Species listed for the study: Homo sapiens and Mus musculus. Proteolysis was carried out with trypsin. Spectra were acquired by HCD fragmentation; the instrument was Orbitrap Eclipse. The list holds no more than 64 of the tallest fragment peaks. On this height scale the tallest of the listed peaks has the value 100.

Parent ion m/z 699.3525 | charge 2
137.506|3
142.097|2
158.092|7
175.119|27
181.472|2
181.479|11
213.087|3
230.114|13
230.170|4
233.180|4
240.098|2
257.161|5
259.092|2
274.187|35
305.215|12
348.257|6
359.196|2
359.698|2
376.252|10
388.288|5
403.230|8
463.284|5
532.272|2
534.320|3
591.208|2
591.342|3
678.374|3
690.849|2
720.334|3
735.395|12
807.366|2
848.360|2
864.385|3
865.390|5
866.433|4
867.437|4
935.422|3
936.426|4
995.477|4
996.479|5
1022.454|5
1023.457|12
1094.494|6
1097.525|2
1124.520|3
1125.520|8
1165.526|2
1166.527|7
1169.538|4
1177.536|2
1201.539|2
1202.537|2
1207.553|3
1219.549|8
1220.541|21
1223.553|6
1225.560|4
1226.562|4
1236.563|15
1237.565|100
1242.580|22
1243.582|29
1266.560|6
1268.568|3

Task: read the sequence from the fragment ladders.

The precursor ion (m/z 699.3525, charge 2+) has a neutral mass of 1396.690 Da.

Reading the y ions from the C-terminus, with water plus a proton (19.018) as the start:
y1 175.119: +156.101 = R
y2 274.187: +99.068 = V
y3 403.230: +129.043 = E
y4 532.272: +129.042 = E
y6 720.334: +188.062 = a gap that could be G + M, or S + T
y7 807.366: +87.032 = S
y8 864.385: +57.019 = G
y9 935.422: +71.037 = A
y10 1022.454: +87.032 = S
MH+ - last y ion: 375.24 = A with the terminal +304.21

Reading the b ions from the N-terminus, with a proton (1.007) as the start:
b1 376.252: +375.245 = A with the terminal +304.21
b2 463.284: +87.032 = S
b3 534.320: +71.036 = A
b4 591.342: +57.022 = G
b5 678.374: +87.032 = S
b6 735.395: +57.021 = G
b7 866.433: +131.038 = M
b8 995.477: +129.044 = E
b9 1124.520: +129.043 = E
Delta mass, final b ion to full peptide (MH+ minus water): 255.17 = a gap that could be R + V

The assignment is (tmtpro)-ASAGSGMEEVR, and calculation gives its mass as 1396.694 Da.

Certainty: 0.99
Fragment assignments: 274.187 (y2); 175.119 (y1); 305.215 (cleaved tag); 735.395 (b6); 376.252 (b1); 403.230 (y3); 158.092 (y1-NH3); 348.257 (a1); 463.284 (b2); 257.161 (y2-NH3); 1022.454 (y10); 867.437 (b7 iso1); 866.433 (b7); 995.477 (b8); 864.385 (y8); 534.320 (b3); 935.422 (y9); 1124.520 (b9); 678.374 (b5); 720.334 (y6); 591.342 (b4); 532.272 (y4); 807.366 (y7)